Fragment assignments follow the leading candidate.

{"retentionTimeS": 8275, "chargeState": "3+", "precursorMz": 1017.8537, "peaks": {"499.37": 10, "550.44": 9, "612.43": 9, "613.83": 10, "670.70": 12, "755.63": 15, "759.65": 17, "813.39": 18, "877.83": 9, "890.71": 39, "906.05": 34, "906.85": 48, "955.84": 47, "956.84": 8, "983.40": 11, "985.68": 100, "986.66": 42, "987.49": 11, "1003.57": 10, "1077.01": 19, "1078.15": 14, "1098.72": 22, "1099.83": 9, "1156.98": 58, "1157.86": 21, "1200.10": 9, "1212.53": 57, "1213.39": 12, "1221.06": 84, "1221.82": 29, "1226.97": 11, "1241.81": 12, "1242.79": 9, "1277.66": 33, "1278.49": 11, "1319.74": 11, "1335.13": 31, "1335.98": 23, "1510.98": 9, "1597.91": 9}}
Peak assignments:
m/z 985.68: y(9)
m/z 1221.06: y(22)++
m/z 1156.98: y(21)++
m/z 955.84: y(18)++
m/z 986.66: y(9) isotope
m/z 906.05: y(17)++
m/z 1277.66: y(23)++
m/z 1335.13: y(24)++
m/z 1098.72: y(10)
m/z 1077.01: y(20)++
m/z 813.39: y(15)++
m/z 759.65: y(7)
m/z 755.63: y(14)++
m/z 670.70: y(12)++
m/z 1241.81: b(10)
m/z 1226.97: y(11)
m/z 499.37: b(4)
m/z 1242.79: b(10) isotope
m/z 1099.83: y(10) isotope
m/z 877.83: y(16)++
m/z 612.43: b(5)
Hits:
1. YGYDIQC[Carbamidomethyl]EIVGEDGIIKLPEPSSISLR (very strong)
PTMs: carbamidomethylation on C7 | Monoisotopic mass: 3050.5271 Da | Protein: Inositol 2-dehydrogenase/D-chiro-inositol 3-dehydrogenase (iolG, P26935) | Taxon: Bacillus subtilis | Observed mass: 3050.539 Da | Stretches of unproven order: Y1-Y3, E8-I9, G14-I15, P19-E20, P21-R27

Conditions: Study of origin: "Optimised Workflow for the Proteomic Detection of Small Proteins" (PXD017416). Sample origin: Bacillus subtilis subsp. subtilis str. 168. The sample: strain: 168 trp+; material: cells; extract: trypsin digest; method: LTQ Orbitrap Elite, CID. The protein sample was treated with trypsin for digestion. Fragmentation: CID. Fragment m/z values are accurate only to about 0.5.